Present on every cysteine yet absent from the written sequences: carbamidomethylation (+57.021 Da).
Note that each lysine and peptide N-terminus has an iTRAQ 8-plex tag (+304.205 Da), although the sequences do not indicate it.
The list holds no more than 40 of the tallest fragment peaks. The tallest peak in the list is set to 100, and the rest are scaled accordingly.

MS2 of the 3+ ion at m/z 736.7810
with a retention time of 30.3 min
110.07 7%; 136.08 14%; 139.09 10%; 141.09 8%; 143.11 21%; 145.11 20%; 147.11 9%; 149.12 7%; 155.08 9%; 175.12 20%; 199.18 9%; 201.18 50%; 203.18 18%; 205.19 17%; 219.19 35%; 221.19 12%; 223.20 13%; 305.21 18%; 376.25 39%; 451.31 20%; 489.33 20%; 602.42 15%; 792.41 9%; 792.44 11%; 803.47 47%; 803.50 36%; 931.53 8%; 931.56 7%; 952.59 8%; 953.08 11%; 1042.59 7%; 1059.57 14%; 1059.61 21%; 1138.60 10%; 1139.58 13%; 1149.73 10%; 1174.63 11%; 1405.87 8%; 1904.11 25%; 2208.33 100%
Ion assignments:
175.12: y1 +R
803.47: y7
931.53: y8 +Q
1059.61: y9 +Q
1174.63: y10 +D
376.25: b1 +A
489.33: b2 +L
602.42: b3 +L
1149.73: b5 +KD
1405.87: b7 +QQ
1042.59: y9-NH3
1904.11: b12-NH3
2208.33: prec
305.21: whole tag
Match: ALLKDQQPGTFLLR
Match probability: 0.99
PTMs: only the fixed ones; Molecular formula: C87[13C]14H170N26[15N]2O26; Calculated monoisotopic mass: 2207.3251 Da; Error: -1.8 ppm; Bonds covered: 8 of 13; Measured neutral mass: 2207.321 Da

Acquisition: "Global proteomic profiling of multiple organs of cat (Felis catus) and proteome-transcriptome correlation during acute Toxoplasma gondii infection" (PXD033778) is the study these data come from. Sampled organism(s): Felis catus. The sample: time: 7 days post-infection. The proteins had been digested by trypsin. Data were collected on TripleTOF 5600.